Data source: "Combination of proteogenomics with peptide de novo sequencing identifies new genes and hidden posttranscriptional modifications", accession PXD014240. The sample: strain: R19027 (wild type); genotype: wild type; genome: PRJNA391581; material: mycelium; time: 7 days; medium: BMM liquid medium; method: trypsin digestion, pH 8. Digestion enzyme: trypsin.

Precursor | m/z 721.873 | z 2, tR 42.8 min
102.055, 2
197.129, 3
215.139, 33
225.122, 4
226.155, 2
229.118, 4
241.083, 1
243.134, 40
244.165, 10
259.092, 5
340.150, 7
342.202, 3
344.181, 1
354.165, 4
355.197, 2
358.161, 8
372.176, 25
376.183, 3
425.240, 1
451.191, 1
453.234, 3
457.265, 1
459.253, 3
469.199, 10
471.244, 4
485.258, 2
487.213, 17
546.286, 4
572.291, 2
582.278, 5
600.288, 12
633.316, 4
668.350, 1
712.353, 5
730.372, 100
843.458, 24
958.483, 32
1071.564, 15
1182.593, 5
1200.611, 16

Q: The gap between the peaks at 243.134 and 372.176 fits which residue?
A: Gap: 129.042 | Match: glutamate (E) | Residue mass: 129.043

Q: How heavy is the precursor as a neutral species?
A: (m/z − 1.00728) × 2 = 1441.731 Da.

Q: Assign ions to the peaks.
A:
mz,ion
730.372,y7
243.134,b2
215.139,a2
958.483,y9
372.176,b3
843.458,y8
487.213,internal PSSSQ
1200.611,y11
1071.564,y10
600.288,b5
244.165,y2
358.161,internal ELD
340.150,internal ELD-H2O
259.092,internal EE
582.278,b5-H2O
1182.593,y11-H2O
225.122,b2-H2O
546.286,y5
229.118,internal LD
633.316,y6
471.244,internal ELDL
354.165,b3-H2O
342.202,internal LDL
459.253,y4
572.291,a5
226.155,y2-H2O
485.258,b4
102.055,immonium E
355.197,y3-NH3
241.083,internal EE-H2O
457.265,a4
344.181,a3

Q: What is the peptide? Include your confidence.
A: LEELDLPSSSQPK
Estimated probability: 99%

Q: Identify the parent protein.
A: GST N-terminal domain-containing protein (SMACR_04035, A0A8S8ZZK8), residues 84 to 96.

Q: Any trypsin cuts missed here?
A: The peptide contains none.

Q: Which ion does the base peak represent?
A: That's y7 at m/z 730.372, in other words the last 7 residues (PSSSQPK), charge 1+.

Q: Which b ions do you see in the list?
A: b2, b3, b4 and b5.